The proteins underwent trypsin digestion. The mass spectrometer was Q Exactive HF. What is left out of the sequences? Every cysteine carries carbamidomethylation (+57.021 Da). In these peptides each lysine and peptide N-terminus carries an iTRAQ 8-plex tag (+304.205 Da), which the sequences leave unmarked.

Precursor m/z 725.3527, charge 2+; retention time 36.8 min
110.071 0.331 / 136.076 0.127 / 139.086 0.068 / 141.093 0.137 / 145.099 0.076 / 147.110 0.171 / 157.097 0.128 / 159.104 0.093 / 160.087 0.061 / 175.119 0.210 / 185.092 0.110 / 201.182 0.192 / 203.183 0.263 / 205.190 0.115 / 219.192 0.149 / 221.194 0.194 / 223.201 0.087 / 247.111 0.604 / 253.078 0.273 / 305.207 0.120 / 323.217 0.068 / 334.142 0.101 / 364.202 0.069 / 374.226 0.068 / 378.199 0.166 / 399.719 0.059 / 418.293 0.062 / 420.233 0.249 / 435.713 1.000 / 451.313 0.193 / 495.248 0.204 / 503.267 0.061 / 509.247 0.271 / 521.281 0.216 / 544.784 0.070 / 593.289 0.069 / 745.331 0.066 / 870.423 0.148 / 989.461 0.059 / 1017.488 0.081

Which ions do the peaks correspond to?
- 247.111: y2 +PM
- 334.142: y3 +S
- 420.233: b1 +D
- 521.281: b2 +T
- 870.423: b5 +PHD
- 435.713: b5^2
- 1017.488: b6 +F
- 509.247: b6^2
- 503.267: b2-H2O
- 593.289: b8-H2O^2
- 157.097: internal SP-CO
- 185.092: internal SP
- 110.071: Imm-H

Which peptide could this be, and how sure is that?
DTPHDFVSPM
ID confidence: 99%

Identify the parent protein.
Xaa-Pro aminopeptidase 2 (C7M84_012074, A0A423UA16), residues 468 to 477.

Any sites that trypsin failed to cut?
No missed cleavages.

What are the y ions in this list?
y2 and y3.

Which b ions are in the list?
b1, b2, b5 and b6.